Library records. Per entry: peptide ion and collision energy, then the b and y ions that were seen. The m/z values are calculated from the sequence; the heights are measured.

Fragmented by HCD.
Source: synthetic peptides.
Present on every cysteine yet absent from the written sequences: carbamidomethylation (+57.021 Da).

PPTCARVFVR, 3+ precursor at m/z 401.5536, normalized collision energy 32
{175.119, 16} = y1
{195.113, 1} = b2
{274.187, 1} = y2
{296.160, 1} = b3
{338.716, 1} = y5++
{342.168, 1} = b6++
{374.235, 2} = y6++
{391.703, 1} = b7++
{421.256, 2} = y3
{454.250, 6} = y7++
{456.191, 1} = b4
{465.237, 1} = b8++
{504.774, 21} = y8++
{514.771, 1} = b9++
{520.324, 3} = y4
{553.300, 100} = y9++
{676.425, 1} = y5
{747.462, 1} = y6
{907.493, 1} = y7
{1008.541, 1} = y8

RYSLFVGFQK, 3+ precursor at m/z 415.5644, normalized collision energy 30
{147.113, 16} = y1
{240.134, 10} = y4++
{275.171, 12} = y2
{289.668, 2} = y5++
{320.172, 3} = b2
{407.204, 29} = b3
{422.240, 11} = y3
{479.261, 89} = y4
{520.288, 100} = b4
{578.330, 40} = y5
{667.356, 86} = b5
{725.398, 7} = y6

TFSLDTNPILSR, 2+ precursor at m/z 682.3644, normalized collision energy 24
{175.119, 3} = y1
{249.123, 57} = b2
{262.151, 14} = y2
{336.155, 25} = b3
{375.235, 9} = y3
{449.239, 5} = b4
{458.248, 2} = y8++
{488.319, 2} = y4
{514.790, 3} = y9++
{558.306, 12} = y10++
{564.266, 9} = b5
{585.372, 47} = y5
{631.841, 4} = y11++
{665.314, 3} = b6
{699.415, 20} = y6
{779.357, 4} = b7
{800.462, 28} = y7
{915.489, 58} = y8
{989.494, 2} = b9
{1028.573, 23} = y9
{1102.578, 3} = b10
{1115.605, 100} = y10

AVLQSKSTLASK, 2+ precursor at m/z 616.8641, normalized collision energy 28
{147.113, 9} = y1
{171.113, 30} = b2
{234.145, 20} = y2
{284.197, 13} = b3
{305.182, 10} = y3
{412.255, 5} = b4
{418.266, 3} = y4
{464.777, 1} = b9++
{475.269, 15} = y9++
{499.287, 5} = b5
{500.295, 2} = b10++
{519.314, 4} = y5
{531.811, 100} = y10++
{581.346, 14} = y11++
{606.346, 18} = y6
{714.414, 2} = b7
{734.441, 14} = y7
{815.462, 2} = b8
{821.473, 53} = y8
{928.546, 5} = b9
{949.531, 33} = y9
{999.583, 9} = b10
{1062.615, 36} = y10
{1086.615, 4} = b11

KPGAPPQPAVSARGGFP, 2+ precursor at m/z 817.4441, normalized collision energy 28
{116.071, 5} = y1
{226.155, 9} = b2
{354.214, 28} = b4
{451.266, 6} = b5
{629.357, 6} = b13++
{640.841, 100} = y13++
{676.378, 7} = b7
{691.352, 7} = y7
{753.397, 29} = y16++
{759.912, 13} = b16++
{958.510, 18} = y10
{1183.622, 15} = y12
{1280.675, 33} = y13
{1408.733, 7} = y15

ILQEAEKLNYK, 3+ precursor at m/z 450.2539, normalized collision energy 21
{147.113, 1} = y1
{227.175, 15} = b2
{310.176, 1} = y2
{333.203, 1} = y5++
{355.234, 1} = b3
{397.724, 1} = y6++
{424.219, 1} = y3
{433.243, 2} = y7++
{484.277, 1} = b4
{497.764, 7} = y8++
{537.303, 2} = y4
{555.314, 1} = b5
{561.793, 87} = y9++
{601.824, 1} = b10++
{618.335, 100} = y10++
{665.398, 1} = y5
{684.356, 1} = b6
{794.441, 1} = y6
{812.451, 1} = b7
{865.478, 2} = y7
{994.520, 2} = y8

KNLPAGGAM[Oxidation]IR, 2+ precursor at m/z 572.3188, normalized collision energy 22
{175.119, 3} = y1
{243.145, 10} = b2
{356.229, 54} = b3
{394.708, 21} = y8++
{451.250, 9} = y9++
{453.282, 2} = b4
{506.276, 1} = y4
{508.271, 5} = y10++
{524.319, 4} = b5
{581.341, 1} = b6
{620.318, 7} = y6
{691.356, 6} = y7
{788.408, 100} = y8
{901.492, 16} = y9
{969.519, 2} = b10
{1015.535, 28} = y10

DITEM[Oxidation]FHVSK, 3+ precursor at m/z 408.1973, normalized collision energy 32
{147.113, 56} = y1
{229.118, 54} = b2
{234.145, 100} = y2
{235.640, 5} = y4++
{309.174, 4} = y5++
{333.213, 52} = y3
{382.692, 15} = y6++
{447.213, 13} = y7++
{470.272, 45} = y4
{497.737, 31} = y8++
{554.279, 9} = y9++
{617.341, 50} = y5
{764.376, 71} = y6
{893.419, 12} = y7

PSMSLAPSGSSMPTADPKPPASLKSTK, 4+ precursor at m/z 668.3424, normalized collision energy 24
{147.113, 2} = y1
{185.092, 4} = b2
{335.193, 1} = y3
{403.165, 2} = b4
{464.777, 11} = y9++
{513.291, 45} = y15+++
{516.249, 10} = b5
{556.971, 4} = y16+++
{577.351, 27} = y11++
{585.982, 2} = y17+++
{587.286, 37} = b6
{634.000, 2} = y19+++
{634.864, 3} = y12++
{663.010, 12} = y20+++
{670.383, 3} = y13++
{684.339, 3} = b7
{695.361, 44} = y21+++
{719.040, 5} = y22+++
{720.906, 7} = y14++
{769.433, 100} = y15++
{771.371, 3} = b8
{828.392, 4} = b9
{829.426, 5} = y25+++
{834.953, 7} = y16++
{878.469, 6} = y17++
{921.985, 4} = y18++
{928.546, 5} = y9
{950.496, 8} = y19++
{994.012, 7} = y20++
{1002.456, 13} = b11
{1042.538, 2} = y21++
{1133.497, 7} = b12
{1153.694, 4} = y11

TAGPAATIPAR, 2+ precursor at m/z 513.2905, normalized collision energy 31
{173.092, 30} = b2
{175.119, 22} = y1
{230.114, 14} = b3
{246.156, 4} = y2
{327.166, 5} = b4
{343.209, 45} = y3
{398.203, 11} = b5
{398.737, 85} = y8++
{427.248, 34} = y9++
{456.293, 24} = y4
{469.241, 6} = b6
{557.341, 100} = y5
{570.288, 4} = b7
{628.378, 75} = y6
{699.415, 45} = y7
{796.468, 26} = y8
{853.489, 50} = y9

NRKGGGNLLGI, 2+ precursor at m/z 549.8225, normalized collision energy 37
{132.102, 24} = y1
{189.123, 41} = y2
{257.148, 1} = b5++
{271.151, 20} = b2
{285.659, 2} = b6++
{302.207, 8} = y3
{342.680, 31} = b7++
{399.222, 74} = b8++
{455.764, 13} = b9++
{456.268, 12} = b4
{484.275, 6} = b10++
{513.289, 14} = b5
{570.311, 17} = b6
{684.354, 83} = b7
{797.438, 100} = b8
{910.522, 35} = b9
{967.543, 16} = b10

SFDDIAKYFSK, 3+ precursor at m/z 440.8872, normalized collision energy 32
{147.113, 28} = y1
{234.145, 45} = y2
{235.108, 35} = b2
{336.689, 4} = y5++
{350.135, 4} = b3
{372.208, 10} = y6++
{381.213, 35} = y3
{428.750, 29} = y7++
{465.162, 6} = b4
{486.263, 27} = y8++
{543.777, 73} = y9++
{544.277, 94} = y4
{578.246, 1} = b5
{617.311, 20} = y10++
{672.372, 40} = y5
{743.409, 100} = y6
{777.378, 1} = b7
{856.493, 16} = y7
{940.441, 3} = b8
{971.520, 9} = y8
{1086.547, 6} = y9

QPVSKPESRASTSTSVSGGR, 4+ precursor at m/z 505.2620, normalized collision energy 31
{175.119, 4} = y1
{188.601, 6} = y4++
{226.119, 2} = b2
{232.140, 3} = y2
{238.135, 3} = y5++
{289.162, 23} = y3
{332.175, 1} = y7++
{376.194, 100} = y4
{475.262, 21} = y5
{505.249, 34} = y11++
{536.276, 16} = y16+++
{562.294, 20} = y6
{565.287, 1} = y17+++
{583.300, 2} = y12++
{596.302, 8} = b18+++
{626.816, 5} = y13++
{634.833, 2} = b12++
{663.342, 3} = y7
{678.349, 7} = b13++
{728.873, 6} = b14++
{739.863, 40} = y15++
{750.374, 3} = y8
{772.389, 15} = b15++
{803.911, 52} = y16++
{821.923, 2} = b16++
{853.441, 11} = b8